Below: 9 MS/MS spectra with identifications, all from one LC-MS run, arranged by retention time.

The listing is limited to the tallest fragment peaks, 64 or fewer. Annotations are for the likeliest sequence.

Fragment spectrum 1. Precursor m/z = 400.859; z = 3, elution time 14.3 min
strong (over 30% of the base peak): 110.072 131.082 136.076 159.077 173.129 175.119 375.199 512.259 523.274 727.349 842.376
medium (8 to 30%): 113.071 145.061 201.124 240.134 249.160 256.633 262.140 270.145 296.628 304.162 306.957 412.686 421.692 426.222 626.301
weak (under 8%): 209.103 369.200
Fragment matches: 110.07: Imm-H, 131.08: a2, 145.06: GS internal, 159.08: b2, 173.13: SL-CO internal, 175.12: y1, 201.12: SL internal, 209.10: HA internal, 256.63: y4^2, 304.16: y2, 375.20: y3, 412.69: y7-H2O^2, 421.69: y7^2, 512.26: y4, 626.30: y5, 727.35: y6, 842.38: y7
Best candidate: TGSLDTNHAER, probability 0.99
Modifications: none | Elemental formula: C47H77N17O20 | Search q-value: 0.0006 | Neutral mass: 1199.555 Da

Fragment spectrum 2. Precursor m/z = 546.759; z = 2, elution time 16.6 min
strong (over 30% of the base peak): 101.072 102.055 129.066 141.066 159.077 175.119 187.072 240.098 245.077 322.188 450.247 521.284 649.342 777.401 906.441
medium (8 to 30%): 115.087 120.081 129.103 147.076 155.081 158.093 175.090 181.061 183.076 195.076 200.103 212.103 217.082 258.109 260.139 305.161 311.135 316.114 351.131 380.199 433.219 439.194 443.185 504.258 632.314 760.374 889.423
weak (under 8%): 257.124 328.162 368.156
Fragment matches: 101.07: Imm-Q, 102.06: Imm-E, 120.08: Imm-F, 158.09: y1-NH3, 159.08: a2, 175.12: y1, 187.07: b2, 200.10: QA internal, 217.08: DE-CO internal, 240.10: EQ-H2O internal, 245.08: DE internal, 257.12: QQ internal, 258.11: EQ internal, 305.16: y2-NH3, 316.11: b3, 322.19: y2, 328.16: QQA internal, 433.22: y3-NH3, 450.25: y3, 504.26: y4-NH3, 521.28: y4, 632.31: y5-NH3, 649.34: y5, 760.37: y6-NH3, 777.40: y6, 889.42: y7-NH3, 906.44: y7
Best candidate: ADEQQAQFR, probability 0.99
Modifications: none | Elemental formula: C45H69N15O17 | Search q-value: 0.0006 | Neutral mass: 1091.503 Da

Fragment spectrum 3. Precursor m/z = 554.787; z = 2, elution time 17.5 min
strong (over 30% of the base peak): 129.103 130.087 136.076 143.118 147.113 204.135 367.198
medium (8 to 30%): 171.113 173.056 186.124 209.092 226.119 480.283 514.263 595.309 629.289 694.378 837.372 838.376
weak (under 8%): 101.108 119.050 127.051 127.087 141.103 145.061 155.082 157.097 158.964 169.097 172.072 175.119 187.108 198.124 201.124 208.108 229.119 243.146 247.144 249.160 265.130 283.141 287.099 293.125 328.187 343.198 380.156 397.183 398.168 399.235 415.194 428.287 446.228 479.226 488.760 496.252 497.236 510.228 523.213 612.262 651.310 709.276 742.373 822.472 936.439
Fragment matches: 101.11: Imm-K, 129.10: y1-H2O, 130.09: y1-NH3, 136.08: Imm-Y, 145.06: a2, 147.11: y1, 172.07: GN internal, 173.06: b2, 186.12: y2-H2O, 187.11: y2-NH3, 201.12: DI-CO internal, 204.14: y2, 229.12: DI internal, 243.15: NK internal, 287.10: b3, 328.19: VDI internal, 343.20: KVD internal, 367.20: y3, 397.18: b4-H2O, 398.17: b4-NH3, 399.24: GNKV internal, 415.19: b4, 480.28: y4, 488.76: y9-NH3^2, 496.25: b5-H2O, 497.24: b5-NH3, 514.26: b5, 595.31: y5, 612.26: b6-NH3, 629.29: b6, 694.38: y6, 742.37: b7, 822.47: y7
Best candidate: DGNKVDIYGK, probability 0.99
Modifications: none | Elemental formula: C48H77N13O17 | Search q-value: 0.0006 | Neutral mass: 1107.559 Da

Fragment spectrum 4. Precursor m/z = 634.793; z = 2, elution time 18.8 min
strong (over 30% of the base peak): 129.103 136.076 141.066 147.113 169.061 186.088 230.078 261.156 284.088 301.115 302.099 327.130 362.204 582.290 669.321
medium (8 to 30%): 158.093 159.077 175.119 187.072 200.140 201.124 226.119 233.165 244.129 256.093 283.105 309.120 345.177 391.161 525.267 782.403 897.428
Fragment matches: 129.10: y1-H2O, 136.08: Imm-Y, 147.11: y1, 158.09: a2, 159.08: DA-CO internal, 169.06: b2-NH3, 186.09: b2, 187.07: DA internal, 201.12: LS internal, 230.08: ND internal, 244.13: y2-NH3, 261.16: y2, 283.11: b3-H2O, 284.09: b3-NH3, 301.12: b3, 302.10: DAD internal, 345.18: y3-NH3, 362.20: y3, 525.27: y4, 582.29: y5, 669.32: y6, 782.40: y7, 897.43: y8
Best candidate: ANDADLSGYTNK, probability 0.99
Modifications: none | Elemental formula: C52H81N15O22 | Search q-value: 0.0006 | Neutral mass: 1267.571 Da

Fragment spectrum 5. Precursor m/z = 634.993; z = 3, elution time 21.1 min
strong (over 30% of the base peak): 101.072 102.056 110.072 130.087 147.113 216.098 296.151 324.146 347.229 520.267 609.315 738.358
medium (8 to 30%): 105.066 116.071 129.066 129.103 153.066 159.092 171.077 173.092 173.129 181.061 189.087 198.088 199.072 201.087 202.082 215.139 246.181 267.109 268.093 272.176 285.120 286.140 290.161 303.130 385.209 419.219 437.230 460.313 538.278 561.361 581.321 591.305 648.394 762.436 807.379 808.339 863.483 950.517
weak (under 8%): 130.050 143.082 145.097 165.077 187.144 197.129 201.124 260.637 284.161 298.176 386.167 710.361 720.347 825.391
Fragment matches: 101.07: Imm-Q, 102.06: Imm-E, 110.07: Imm-H, 129.10: y1-H2O, 130.09: y1-NH3, 145.10: TA-CO internal, 147.11: y1, 159.09: Imm-W, 171.08: ST-H2O internal, 173.09: TA internal, 173.13: TV-CO internal, 187.14: LT-CO internal, 189.09: ST internal, 197.13: LT-H2O internal, 198.09: SQ-H2O internal, 201.09: AE internal, 201.12: TV internal, 202.08: NS internal, 215.14: LT internal, 216.10: SQ internal, 246.18: y2, 260.64: b4-H2O^2, 272.18: y5-H2O^2, 285.12: SQS-H2O internal, 296.15: a2, 303.13: SQS internal, 324.15: b2, 347.23: y3, 419.22: b3-H2O, 437.23: b3, 460.31: y4, 520.27: b4-H2O, 538.28: b4, 561.36: y5, 581.32: a5, 591.31: b5-H2O, 609.32: b5, 648.39: y6, 710.36: a6, 720.35: b6-H2O, 738.36: b6, 762.44: y7, 807.38: b7-H2O, 825.39: b7, 863.48: y8, 950.52: y9
Best candidate: HWLTAESQSTNSTITVK, probability 0.99
Modifications: none | Elemental formula: C82H131N23O29 | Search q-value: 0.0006 | Neutral mass: 1901.957 Da

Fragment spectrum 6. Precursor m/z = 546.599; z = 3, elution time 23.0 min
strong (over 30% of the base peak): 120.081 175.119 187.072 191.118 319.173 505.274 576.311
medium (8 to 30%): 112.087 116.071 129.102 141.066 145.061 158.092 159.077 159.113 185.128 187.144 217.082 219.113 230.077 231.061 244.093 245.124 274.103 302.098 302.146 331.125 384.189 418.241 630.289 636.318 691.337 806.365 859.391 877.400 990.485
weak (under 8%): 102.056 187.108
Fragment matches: 102.06: Imm-E, 112.09: Imm-R-NH3, 120.08: Imm-F, 141.07: AS-H2O internal, 145.06: SG internal, 158.09: y1-NH3, 159.08: AS internal, 159.11: SV-CO internal, 175.12: y1, 185.13: IA internal, 187.07: GE internal, 187.11: SV internal, 191.12: a2, 219.11: b2, 231.06: DD internal, 244.09: GEG internal, 245.12: y2-NH3, 274.10: SGE internal, 302.10: ADD internal, 302.15: y3-NH3, 319.17: y3, 331.13: SGEG internal, 418.24: y4, 505.27: y5, 576.31: y6, 630.29: b7-H2O, 691.34: y7, 806.37: y8, 859.39: y9-H2O, 877.40: y9, 990.49: y10
Best candidate: AFSGEGVIADDASVGSR, probability 0.99
Modifications: none | Elemental formula: C68H108N20O27 | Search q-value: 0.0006 | Neutral mass: 1636.775 Da

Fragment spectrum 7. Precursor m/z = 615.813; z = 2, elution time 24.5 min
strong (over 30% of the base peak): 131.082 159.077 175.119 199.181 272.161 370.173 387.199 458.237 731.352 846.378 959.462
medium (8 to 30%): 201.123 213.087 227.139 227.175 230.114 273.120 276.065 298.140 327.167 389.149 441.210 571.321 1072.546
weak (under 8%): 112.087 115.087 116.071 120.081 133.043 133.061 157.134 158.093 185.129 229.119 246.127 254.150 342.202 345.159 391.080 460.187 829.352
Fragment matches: 112.09: Imm-R-NH3, 131.08: a2, 133.04: Imm-C(cam), 157.13: AL-CO internal, 158.09: y1-NH3, 159.08: b2, 175.12: y1, 185.13: AL internal, 199.18: LI-CO internal, 201.12: ID-CO internal, 213.09: PD internal, 227.18: LI internal, 229.12: ID internal, 254.15: b3-H2O, 272.16: b3, 273.12: y2-NH3, 276.07: DC(cam) internal, 342.20: LID internal, 345.16: C(cam)LA internal, 370.17: y3-NH3, 387.20: y3, 389.15: IDC(cam) internal, 441.21: y4-NH3, 458.24: y4, 460.19: DC(cam)LA internal, 571.32: y5, 731.35: y6, 829.35: y7-NH3, 846.38: y7, 959.46: y8, 1072.55: y9
Best candidate: SALIDC(cam)LAPDR, probability 0.99
Modifications: carbamidomethylation on C6 | Elemental formula: C51H87N15O18S | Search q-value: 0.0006 | Neutral mass: 1229.611 Da

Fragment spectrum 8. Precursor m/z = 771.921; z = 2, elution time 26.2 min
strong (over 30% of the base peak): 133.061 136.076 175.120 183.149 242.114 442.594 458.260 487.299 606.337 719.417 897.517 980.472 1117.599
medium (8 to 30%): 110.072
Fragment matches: 136.08: Imm-Y, 175.12: y1, 242.11: b3, 487.30: y4, 897.52: y8, 1117.60: y10
Best candidate: SGPLAGYPVVDIQAR, probability 0.90
Modifications: none | Elemental formula: C69H111N19O21 | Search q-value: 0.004 | Neutral mass: 1541.827 Da

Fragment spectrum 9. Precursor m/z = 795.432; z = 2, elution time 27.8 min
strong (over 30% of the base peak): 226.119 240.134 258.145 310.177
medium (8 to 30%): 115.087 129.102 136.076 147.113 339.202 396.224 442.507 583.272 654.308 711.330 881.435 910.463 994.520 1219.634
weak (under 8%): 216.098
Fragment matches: 129.10: y1-H2O, 136.08: Imm-Y, 147.11: y1, 216.10: GAS internal, 226.12: PQ internal, 240.13: b3-H2O, 258.15: b3, 310.18: y2, 339.20: LPQ internal, 396.22: PQLG internal, 583.27: y5, 654.31: y6, 711.33: y7, 881.44: y9, 994.52: y10, 1219.63: y12
Best candidate: GSLLPQLGLGASADYK, probability 0.99
Modifications: none | Elemental formula: C71H116N18O23 | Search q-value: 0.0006 | Neutral mass: 1588.849 Da

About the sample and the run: The protein sample was treated with trypsin for digestion. Data were collected on Q Exactive.